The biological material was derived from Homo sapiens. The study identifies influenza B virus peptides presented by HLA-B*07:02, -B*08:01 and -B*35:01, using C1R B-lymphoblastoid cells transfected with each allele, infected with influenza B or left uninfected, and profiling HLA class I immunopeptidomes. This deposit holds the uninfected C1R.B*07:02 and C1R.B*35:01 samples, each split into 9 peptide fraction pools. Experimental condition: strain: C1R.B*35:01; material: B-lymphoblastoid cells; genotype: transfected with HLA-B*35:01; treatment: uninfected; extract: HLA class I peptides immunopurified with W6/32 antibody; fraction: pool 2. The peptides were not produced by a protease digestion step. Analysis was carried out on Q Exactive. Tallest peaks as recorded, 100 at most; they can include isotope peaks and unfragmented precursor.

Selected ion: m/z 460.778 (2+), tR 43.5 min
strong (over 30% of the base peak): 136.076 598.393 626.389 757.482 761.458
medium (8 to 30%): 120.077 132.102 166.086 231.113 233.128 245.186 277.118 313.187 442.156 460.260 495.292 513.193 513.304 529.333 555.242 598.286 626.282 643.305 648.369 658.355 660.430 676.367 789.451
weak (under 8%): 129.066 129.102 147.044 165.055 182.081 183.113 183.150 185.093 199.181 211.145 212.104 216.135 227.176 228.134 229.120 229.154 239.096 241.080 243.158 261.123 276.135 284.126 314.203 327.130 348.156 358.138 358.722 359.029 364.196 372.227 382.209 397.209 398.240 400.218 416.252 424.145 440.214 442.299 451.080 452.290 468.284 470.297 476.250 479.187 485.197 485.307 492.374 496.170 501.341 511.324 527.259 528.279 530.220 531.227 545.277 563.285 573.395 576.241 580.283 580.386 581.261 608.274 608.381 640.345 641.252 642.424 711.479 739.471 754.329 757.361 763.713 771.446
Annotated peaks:
* 132.102 = y1
* 136.076 = imm Y
* 227.176 = y2-H2O
* 233.128 = a2
* 245.186 = y2
* 261.123 = b2
* 313.187 = PSK internal
* 348.156 = b3
* 400.218 = PSKS internal
* 416.252 = SKSI internal
* 476.250 = b4
* 513.304 = PSKSI internal
* 545.277 = b5-H2O
* 563.285 = b5
* 573.395 = y5
* 626.389 = PSKSII internal
* 642.424 = y6-H2O
* 648.369 = a6
* 658.355 = b6-H2O
* 660.430 = y6
* 676.367 = b6
* 739.471 = y7-H2O
* 757.482 = y7
* 761.458 = a7
* 771.446 = b7-H2O
* 789.451 = b7
Call: YPSKSIIL
Conf.: 50%
Close rivals: YPSKSILL (50%)
The I/L forms fit the peaks equally well.
Observed mass: 919.541 Da